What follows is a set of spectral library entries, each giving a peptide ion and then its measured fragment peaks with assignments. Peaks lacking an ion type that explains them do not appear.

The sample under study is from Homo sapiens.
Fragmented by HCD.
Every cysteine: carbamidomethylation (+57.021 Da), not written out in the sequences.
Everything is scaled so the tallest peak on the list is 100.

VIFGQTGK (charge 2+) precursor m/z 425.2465
(120.082;10) immonium F,
(129.103;17) y1-H2O+,
(130.087;11) y1-NH3+,
(147.114;14) y1+,
(185.166;97) a2+,
(186.088;1) int GQ,
(186.124;2) y2-H2O+,
(204.135;6) y2+,
(205.098;3) int FG,
(213.161;23) b2+,
(287.138;2) int GQT,
(287.171;1) y3-H2O+,
(305.184;21) y3+,
(333.157;4) int FGQ,
(415.229;1) y4-H2O+,
(433.242;3) y4+,
(434.204;4) int FGQT,
(490.264;21) y5+,
(619.320;9) y6-H2O+,
(637.333;100) y6+,
(750.413;6) y7+
Assignment confidence: 99%

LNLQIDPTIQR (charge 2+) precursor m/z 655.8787
(101.072;5) immonium Q,
(175.120;7) y1+,
(200.140;11) a2+,
(201.124;1) int ID-CO,
(211.109;10) b2-NH3+,
(214.156;3) int LQ-CO,
(228.136;64) b2+,
(229.119;1) int ID,
(242.151;21) int LQ,
(286.152;1) y2-NH3+,
(303.179;6) y2+,
(307.685;2) y5++,
(313.225;2) a3+,
(323.210;1) b3-H2O+,
(324.194;2) b3-NH3+,
(341.220;20) b3+,
(355.236;2) int LQI,
(356.195;6) y6-H2O++,
(357.178;2) int QID,
(416.264;2) y3+,
(441.285;1) a4+,
(451.268;1) b4-H2O+,
(452.253;6) b4-NH3+,
(469.280;7) b4+,
(476.766;4) y8-H2O++,
(517.312;1) y4+,
(565.337;1) b5-NH3+,
(582.362;2) b5+,
(597.338;3) y5-NH3+,
(614.365;100) y5+,
(712.363;1) y6-NH3+,
(729.393;33) y6+,
(842.477;42) y7+,
(952.527;2) y8-H2O+,
(953.512;7) y8-NH3+,
(970.537;26) y8+,
(1083.621;15) y9+,
(1180.637;1) y10-NH3+,
(1197.668;2) y10+
Assignment confidence: 99%